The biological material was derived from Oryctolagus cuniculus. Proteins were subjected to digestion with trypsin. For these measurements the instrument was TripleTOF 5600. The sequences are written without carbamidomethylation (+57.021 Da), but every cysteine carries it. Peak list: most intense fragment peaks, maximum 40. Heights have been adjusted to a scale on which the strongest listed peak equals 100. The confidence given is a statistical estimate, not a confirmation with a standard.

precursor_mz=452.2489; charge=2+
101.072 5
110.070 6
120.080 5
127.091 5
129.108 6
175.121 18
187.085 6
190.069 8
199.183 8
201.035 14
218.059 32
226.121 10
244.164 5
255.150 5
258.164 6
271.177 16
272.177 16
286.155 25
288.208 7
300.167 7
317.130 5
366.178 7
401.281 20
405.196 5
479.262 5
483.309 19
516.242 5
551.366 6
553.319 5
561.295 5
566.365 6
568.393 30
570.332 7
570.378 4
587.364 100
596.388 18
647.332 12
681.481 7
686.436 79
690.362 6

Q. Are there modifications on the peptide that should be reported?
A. None.

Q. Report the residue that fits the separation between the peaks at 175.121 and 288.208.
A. The spacing comes out at 113.087. That corresponds to leucine or isoleucine (L/I), residue mass 113.084.

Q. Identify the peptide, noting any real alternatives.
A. GCVWIIR (0.99)

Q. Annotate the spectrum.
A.
ion	m/z
y1	175.121
b2	218.059
y2-NH3	271.177
int(VW)	286.155
y2	288.208
b3	317.130
y3	401.281
y4-NH3	570.332
y4	587.364
y5	686.436

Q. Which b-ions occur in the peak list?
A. b2 and b3.

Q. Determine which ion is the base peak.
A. m/z 587.364: y4, the last 4 residues (WIIR), charge 1+.